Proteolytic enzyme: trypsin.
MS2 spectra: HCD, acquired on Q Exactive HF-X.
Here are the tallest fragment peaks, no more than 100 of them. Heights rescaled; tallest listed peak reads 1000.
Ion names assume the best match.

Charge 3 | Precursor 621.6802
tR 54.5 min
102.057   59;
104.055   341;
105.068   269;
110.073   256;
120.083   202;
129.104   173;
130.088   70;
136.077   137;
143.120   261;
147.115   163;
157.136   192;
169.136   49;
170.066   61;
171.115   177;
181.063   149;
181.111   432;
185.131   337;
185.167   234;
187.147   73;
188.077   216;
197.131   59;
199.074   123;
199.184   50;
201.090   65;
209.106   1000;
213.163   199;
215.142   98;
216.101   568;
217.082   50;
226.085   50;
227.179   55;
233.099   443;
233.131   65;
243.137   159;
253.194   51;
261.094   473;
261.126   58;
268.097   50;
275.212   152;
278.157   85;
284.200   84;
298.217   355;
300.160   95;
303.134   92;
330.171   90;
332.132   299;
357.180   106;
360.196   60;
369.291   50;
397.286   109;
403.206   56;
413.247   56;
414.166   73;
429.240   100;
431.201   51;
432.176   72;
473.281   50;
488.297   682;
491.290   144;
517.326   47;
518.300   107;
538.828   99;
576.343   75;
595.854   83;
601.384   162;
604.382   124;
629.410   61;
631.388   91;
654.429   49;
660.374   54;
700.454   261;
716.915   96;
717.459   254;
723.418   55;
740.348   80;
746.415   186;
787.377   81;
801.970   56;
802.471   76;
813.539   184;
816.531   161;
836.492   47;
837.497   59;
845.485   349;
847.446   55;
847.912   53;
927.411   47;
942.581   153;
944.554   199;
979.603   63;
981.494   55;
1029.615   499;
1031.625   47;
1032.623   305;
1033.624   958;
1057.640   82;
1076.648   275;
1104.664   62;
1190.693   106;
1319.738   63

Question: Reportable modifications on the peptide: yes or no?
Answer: No, none to report.

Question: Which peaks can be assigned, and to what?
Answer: y1+ (147.115), y2+ (275.212), y4+ (491.290), y6+ (717.459), y7+ (816.531), y8+ (979.603), y9+ (1076.648), y9++ (538.828), y10+ (1190.693), y10++ (595.854), y11+ (1319.738), y11++ (660.374), y12++ (716.915), y14++ (801.970), b2+ (261.094), b3+ (332.132), b4+ (431.201), b7+ (787.377), y1-H2O+ (129.104), y1-NH3+ (130.088), y4-H2O+ (473.281), a2+ (233.099), a4+ (403.206), internal AVL (284.200), internal EAV (300.160), internal ITD (330.171), internal LEN (357.180), internal PYV (360.196), internal EAVL (413.247), imm(E) (102.057), imm(M) (104.055), imm(Y) (136.077), y14++ isotope (802.471)

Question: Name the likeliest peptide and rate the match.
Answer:
* MEAVLENPYVLITDKK, probability 0.99
Probable second peptide in the scan: ALLVVDIGGSAVK/2 at m/z 621.39, with b2+ (185.131), b3+ (298.217), b4+ (397.286), y6+ (518.300), y7+ (631.388), y8+ (746.415), y9+ (845.485), y10+ (944.554), y11+ (1057.640)